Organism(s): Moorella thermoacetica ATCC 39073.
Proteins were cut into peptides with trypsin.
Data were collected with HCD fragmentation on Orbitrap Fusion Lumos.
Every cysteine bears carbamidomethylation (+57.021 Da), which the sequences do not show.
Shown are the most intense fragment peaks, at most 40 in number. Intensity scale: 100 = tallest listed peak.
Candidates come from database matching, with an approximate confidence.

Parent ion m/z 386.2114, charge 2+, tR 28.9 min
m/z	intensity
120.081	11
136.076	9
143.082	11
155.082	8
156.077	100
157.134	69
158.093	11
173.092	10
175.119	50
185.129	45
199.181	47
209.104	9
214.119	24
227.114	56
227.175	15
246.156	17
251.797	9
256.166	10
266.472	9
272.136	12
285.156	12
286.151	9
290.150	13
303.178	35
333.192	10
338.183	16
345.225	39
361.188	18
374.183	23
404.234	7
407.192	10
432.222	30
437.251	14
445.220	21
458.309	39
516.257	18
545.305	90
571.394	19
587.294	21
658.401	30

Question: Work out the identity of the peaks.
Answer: [(120.081, "imm F"), (143.082, "internal-AA"), (156.077, "y1"), (157.134, "a2"), (185.129, "b2"), (209.104, "y2-H2O"), (214.119, "internal-AAA"), (227.114, "y2"), (256.166, "b3"), (285.156, "internal-AAAA"), (290.150, "internal-AAF"), (361.188, "internal-AAAF"), (374.183, "y3"), (445.220, "y4"), (516.257, "y5"), (545.305, "b6"), (587.294, "y6")]

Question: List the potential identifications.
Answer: LAAAAFAH (confidence 99%)

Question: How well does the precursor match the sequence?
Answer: Calculated m/z: 386.2110; error: +0.9 ppm.

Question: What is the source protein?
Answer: Bifunctional purine biosynthesis protein PurH (purH, Q2RGU9), residues 170 to 177; the same sequence is also encoded elsewhere (other genes: 1).